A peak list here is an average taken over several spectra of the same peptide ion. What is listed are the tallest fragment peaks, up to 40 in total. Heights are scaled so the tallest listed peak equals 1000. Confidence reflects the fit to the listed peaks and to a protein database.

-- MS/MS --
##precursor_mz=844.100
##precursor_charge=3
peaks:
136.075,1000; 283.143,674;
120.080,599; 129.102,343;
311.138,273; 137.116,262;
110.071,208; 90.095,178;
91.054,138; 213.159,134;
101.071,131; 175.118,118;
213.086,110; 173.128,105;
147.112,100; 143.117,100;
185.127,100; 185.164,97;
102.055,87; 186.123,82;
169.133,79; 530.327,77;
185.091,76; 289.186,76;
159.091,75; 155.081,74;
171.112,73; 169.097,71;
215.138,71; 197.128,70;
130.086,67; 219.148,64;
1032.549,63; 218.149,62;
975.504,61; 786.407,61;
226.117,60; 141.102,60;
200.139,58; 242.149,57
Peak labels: 147.112 = y1, 218.149 = y2, 289.186 = y3, 530.327 = y5, 1032.549 = y10, 311.138 = b2, 129.102 = y1-H2O, 130.086 = y1-NH3, 200.139 = y2-H2O, 283.143 = a2, 143.117 = internal VA-CO, 171.112 = internal VA, 185.127 = internal AL, 186.123 = internal GK, 242.149 = internal LQ, 101.071 = immonium Q, 102.055 = immonium E, 120.080 = immonium F, 136.075 = immonium Y
Suggested sequence: YFVTGTDTEVGKTVASC(cam)ALLQAAK (90%)
Mods: carbamidomethylation on C17
Formula: C111H180N28O37S
Backbone bonds with an ion: 6 of 23
Species: Escherichia coli

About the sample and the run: Organism of origin: Escherichia coli. Method used for fragmentation: HCD.